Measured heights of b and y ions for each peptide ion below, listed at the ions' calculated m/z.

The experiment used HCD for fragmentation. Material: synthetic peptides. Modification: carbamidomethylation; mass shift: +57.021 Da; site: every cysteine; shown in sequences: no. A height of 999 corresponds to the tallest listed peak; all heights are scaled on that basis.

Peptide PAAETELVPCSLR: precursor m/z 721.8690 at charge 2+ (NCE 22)
169.097 90 b2+
175.119 20 y1+
240.134 80 b3+
369.177 190 b4+
375.235 20 y3+
470.225 80 b5+
535.266 20 y4+
599.267 140 b6+
632.318 999 y5+
637.824 20 y11++
712.351 280 b7+
731.387 290 y6+
811.420 500 b8+
844.471 190 y7+
973.514 120 y8+
1068.503 10 b10+
1074.561 180 y9+
1203.604 70 y10+
1274.641 120 y11+
1345.678 30 y12+

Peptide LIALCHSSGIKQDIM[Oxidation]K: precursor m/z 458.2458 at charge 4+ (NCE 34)
147.113 931 y1+
227.175 624 b2+
294.148 601 y2+
298.213 148 b3+
389.710 227 y6++
407.232 511 y3+
420.552 45 y11+++
473.895 409 y12+++
474.763 68 y8++
511.590 284 y13+++
518.279 102 y9++
522.259 397 y4+
535.269 511 y14+++
561.795 386 y10++
572.964 45 y15+++
630.324 919 y11++
650.318 454 y5+
710.340 999 y12++
766.882 238 y13++
778.413 363 y6+
802.400 340 y14++
939.472 91 b9+
948.518 91 y8+
1035.550 170 y9+
1122.582 261 y10+

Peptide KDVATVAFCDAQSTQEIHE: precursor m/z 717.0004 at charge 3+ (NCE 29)
148.060 348 y1+
244.129 87 b2+
285.119 826 y2+
343.198 261 b3+
398.203 174 y3+
414.235 261 b4+
515.282 217 b5+
527.246 217 y4+
554.261 130 b10++
614.351 521 b6+
655.305 174 y5+
685.388 869 b7+
756.352 348 y6+
832.456 478 b8+
843.384 999 y7+
953.436 130 y17++
971.443 217 y8+
992.487 130 b9+
1042.480 174 y9+
1107.514 261 b10+
1157.507 217 y10+
1178.551 130 b11+

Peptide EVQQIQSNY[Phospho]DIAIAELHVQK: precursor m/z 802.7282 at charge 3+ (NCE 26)
147.113 70 y1+
229.118 70 b2+
275.171 60 y2+
357.177 190 b3+
374.240 60 y3+
412.735 50 y7++
469.277 60 y8++
485.235 300 b4+
504.795 60 y9++
511.299 190 y4+
598.320 280 b5+
624.383 80 y5+
753.425 260 y6+
797.387 200 y13++
824.462 799 y7+
840.903 999 y14++
904.933 400 y15++
937.547 300 y8+
961.475 689 y16++
1008.584 420 y9+
1016.972 589 b17++
1025.504 130 y17++
1285.510 170 b10+

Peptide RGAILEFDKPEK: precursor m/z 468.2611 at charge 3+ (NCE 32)
147.113 90 y1+
251.155 20 y4++
276.155 40 y2+
285.167 170 b3+
308.669 10 y5++
373.208 509 y3+
382.203 110 y6++
398.251 999 b4+
446.724 20 y7++
501.303 210 y4+
503.266 20 y8++
511.335 549 b5+
564.314 20 b10++
616.330 190 y5+
628.835 20 b11++
640.378 380 b6+
763.398 270 y6+
787.446 30 b7+
892.441 160 y7+
902.473 110 b8+
1005.525 20 y8+
1030.568 30 b9+

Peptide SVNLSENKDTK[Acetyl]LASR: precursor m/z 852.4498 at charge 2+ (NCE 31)
175.119 60 y1+
187.108 270 b2+
262.151 130 y2+
301.151 829 b3+
333.188 190 y3+
414.235 220 b4+
446.272 160 y4+
501.267 60 b5+
616.378 60 y5+
645.836 400 y11++
702.378 290 y12++
717.425 410 y6+
759.400 549 y13++
808.934 70 y14++
832.452 569 y7+
960.547 240 y8+
987.474 80 b9+
1074.590 480 y9+
1203.633 420 y10+
1290.665 999 y11+
1403.749 180 y12+
1517.792 140 y13+

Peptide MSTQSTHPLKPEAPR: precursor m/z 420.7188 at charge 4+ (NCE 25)
175.119 20 y1+
219.080 130 b2+
236.629 10 y4++
272.172 90 y2+
285.156 320 y5++
303.184 50 y8+++
343.209 70 y3+
348.870 30 y9+++
349.203 90 y6++
382.552 10 y10+++
411.563 90 y11+++
454.249 60 y12+++
454.272 400 y8++
472.251 90 y4+
487.932 569 y13+++
516.943 919 y14+++
522.801 160 y9++
569.304 519 y5+
573.325 130 y10++
616.841 999 y11++
680.870 579 y12++
697.399 60 y6+
731.394 30 y13++
810.483 20 y7+
907.536 160 y8+

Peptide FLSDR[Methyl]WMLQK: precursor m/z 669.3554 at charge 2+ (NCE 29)
147.113 330 y1+
261.160 180 b2+
275.171 210 y2+
388.255 210 y3+
438.250 130 y6++
475.731 50 b7++
519.296 30 y4+
539.279 170 y8++
595.821 130 y9++
596.303 100 b9++
633.336 50 b5+
819.415 50 b6+
875.492 90 y6+
950.455 490 b7+
990.519 30 y7+
1063.539 999 b8+
1077.551 360 y8+
1190.635 30 y9+
1191.598 649 b9+

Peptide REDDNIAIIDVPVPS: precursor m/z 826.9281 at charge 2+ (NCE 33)
203.103 999 y2+
399.224 60 y4+
401.178 40 b3+
407.688 70 b7++
464.230 70 b8++
516.205 60 b4+
520.772 10 b9++
630.248 20 b5+
743.332 50 b6+
814.369 160 b7+
927.453 140 b8+
1040.537 40 b9+
1155.564 430 b10+
1254.632 140 b11+
1450.754 120 b13+

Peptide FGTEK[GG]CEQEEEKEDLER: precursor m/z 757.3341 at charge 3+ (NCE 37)
175.119 659 y1+
205.097 470 b2+
304.162 170 y2+
306.145 180 b3+
395.209 140 y6++
417.246 969 y3+
435.187 60 b4+
459.730 60 y7++
524.251 50 y8++
532.273 619 y4+
588.773 60 y9++
652.802 50 y10++
661.315 999 y5+
677.325 70 b5+
717.323 100 y11++
789.410 669 y6+
797.339 350 y12++
837.356 40 b6+
918.453 549 y7+
966.399 30 b7+
982.929 30 y14++
1033.453 30 y15++
1047.495 490 y8+
1176.538 400 y9+
1304.596 200 y10+
1433.639 180 y11+
1593.670 170 y12+

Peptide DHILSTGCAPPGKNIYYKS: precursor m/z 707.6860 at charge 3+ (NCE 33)
106.050 10 y1+
234.145 210 y2+
253.093 999 b2+
362.685 20 b7++
366.177 579 b3+
397.208 130 y3+
442.700 10 b8++
479.261 210 b4+
535.287 60 y9++
560.271 50 y4+
566.293 90 b5+
583.814 290 y10++
619.332 10 y11++
667.341 50 b6+
667.830 10 b13++
673.356 70 y5+
699.348 20 y12++
724.362 80 b7+
724.851 50 b14++
727.858 20 y13++
778.382 20 y14++
781.393 40 b15++
787.398 30 y6+
821.898 50 y15++
862.925 10 b16++
878.440 60 y16++
884.393 130 b8+
915.493 20 y7+
934.982 30 y17++
955.430 170 b9+
972.515 20 y8+
1069.568 170 y9+
1166.620 240 y10+
1237.658 20 y11+

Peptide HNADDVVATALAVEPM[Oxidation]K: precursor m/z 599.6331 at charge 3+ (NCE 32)
147.113 60 y1+
252.109 70 b2+
294.148 60 y2+
323.146 20 b3+
326.638 60 b6++
376.172 360 b7++
391.201 969 y3+
402.220 20 y7++
411.691 210 b8++
438.173 30 b4+
462.215 150 b9++
497.733 80 b10++
520.244 170 y4+
553.200 240 b5+
554.275 50 b11++
589.794 20 b12++
619.312 330 y5+
652.269 999 b6+
690.349 500 y6+
751.337 460 b7+
803.433 330 y7+
822.374 190 b8+
874.470 100 y8+
923.422 40 b9+
975.518 70 y9+
994.459 160 b10+
1046.555 50 y10+
1107.543 10 b11+
1178.580 20 b12+